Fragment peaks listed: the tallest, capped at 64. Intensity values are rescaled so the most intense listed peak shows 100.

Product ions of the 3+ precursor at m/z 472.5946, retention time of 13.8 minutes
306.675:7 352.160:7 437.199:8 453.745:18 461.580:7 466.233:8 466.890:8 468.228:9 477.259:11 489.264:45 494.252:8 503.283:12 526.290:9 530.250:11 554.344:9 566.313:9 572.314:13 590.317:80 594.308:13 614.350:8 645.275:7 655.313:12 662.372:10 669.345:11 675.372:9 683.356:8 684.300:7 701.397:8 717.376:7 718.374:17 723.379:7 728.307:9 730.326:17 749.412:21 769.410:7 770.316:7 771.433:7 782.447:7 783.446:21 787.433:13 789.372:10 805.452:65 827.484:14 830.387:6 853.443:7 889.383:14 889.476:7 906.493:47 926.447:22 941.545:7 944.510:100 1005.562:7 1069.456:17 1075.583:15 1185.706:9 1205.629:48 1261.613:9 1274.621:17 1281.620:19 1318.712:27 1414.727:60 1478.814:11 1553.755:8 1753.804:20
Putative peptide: PIEAVTSKTSNIR
Probability correct: 0.99
Next best: none
Chemical formula: C60H106N18O21
Precursor mass error: -11.3 ppm
Backbone bonds with an ion: 7 of 12
Identified fragments: y8^2+ (453.745); y4 (489.264); y9^2+ (503.283); y5-H2O (572.314); y5 (590.317); y11-H2O^2+ (594.308); y6-NH3 (701.397); y7-H2O (787.433); y7 (805.452); y8-NH3 (889.476); y8 (906.493); y9 (1005.562); y11 (1205.629); y12 (1318.712)

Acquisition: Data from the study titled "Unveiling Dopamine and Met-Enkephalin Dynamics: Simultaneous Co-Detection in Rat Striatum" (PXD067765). Sample species: Rattus norvegicus. Fast-scan cyclic voltammetry at carbon microelectrodes was used to co-detect dopamine and met-enkephalin release in rat striatal slices under electrical stimulation of varying parameters. Peptides released from slices were captured on C18 microbeads and analysed by mass spectrometry to validate the enkephalin signals. Released neuropeptides captured on C18 microbeads placed on striatal slices, eluted and analysed by nanoLC-nanoESI-TIMS-MS/MS on a Bruker timsTOF Pro 2. Sample details: material: striatal slice releasate; extract: C18 microbead capture. No protease digestion was performed before the peptides were measured. The spectra were recorded on timsTOF Pro 2.